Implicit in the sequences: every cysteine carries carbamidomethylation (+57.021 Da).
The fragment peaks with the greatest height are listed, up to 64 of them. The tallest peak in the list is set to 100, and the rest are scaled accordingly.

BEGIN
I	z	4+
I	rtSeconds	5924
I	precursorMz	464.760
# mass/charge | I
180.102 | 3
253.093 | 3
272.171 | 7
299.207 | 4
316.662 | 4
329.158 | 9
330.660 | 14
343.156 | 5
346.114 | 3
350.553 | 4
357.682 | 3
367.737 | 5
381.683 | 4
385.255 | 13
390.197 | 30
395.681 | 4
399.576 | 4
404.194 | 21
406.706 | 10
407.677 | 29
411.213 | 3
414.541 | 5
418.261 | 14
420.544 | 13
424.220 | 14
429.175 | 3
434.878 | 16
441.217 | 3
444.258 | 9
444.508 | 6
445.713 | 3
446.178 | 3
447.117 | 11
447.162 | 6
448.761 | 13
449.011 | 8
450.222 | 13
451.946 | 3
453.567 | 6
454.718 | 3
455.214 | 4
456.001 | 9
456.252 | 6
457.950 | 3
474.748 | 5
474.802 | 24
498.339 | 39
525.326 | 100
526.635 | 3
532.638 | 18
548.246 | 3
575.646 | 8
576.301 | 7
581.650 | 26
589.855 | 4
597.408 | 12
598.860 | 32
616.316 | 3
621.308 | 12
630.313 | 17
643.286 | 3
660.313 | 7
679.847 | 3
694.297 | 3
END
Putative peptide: LM[+15.9949]RNEFTITHVLIPR, firm
Monoisotopic mass: 1855.0138 Da
Intensity explained: 63%
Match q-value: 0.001
From protein: STAM-binding protein (Stambp, Q9CQ26)
Residues: 289-303
Order not fixed by the main ion series: R3-E5, P14-R15
Annotated peaks:
525.326 y9^2
498.339 y4
598.860 y10^2
581.650 y14^3
474.802 y8^2
404.194 b6^2
532.638 y13^3
630.313 b10^2
418.261 y7^2
330.660 b5^2
385.255 y3
448.761 p-CH4SO^4
420.544 b10^3
597.408 y5
621.308 b10-H2O^2
449.011 p-CH4SO^4 isotope
660.313 b5
272.171 y2
453.567 b11^3
367.737 y6^2
399.576 y10^3
395.681 b6-NH3^2
350.553 y9^3
299.207 y5^2
589.855 y10-H2O^2
679.847 b11^2
445.713 b7-H2O^2
454.718 b7^2
643.286 b5-NH3

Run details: Sample species: Mus musculus. Conditions of this sample: material: hippocampal synaptosomes; treatment: DSSO cross-linking. Digestion protease: trypsin. Mass spectrometer LTQ Orbitrap, fragmentation CID.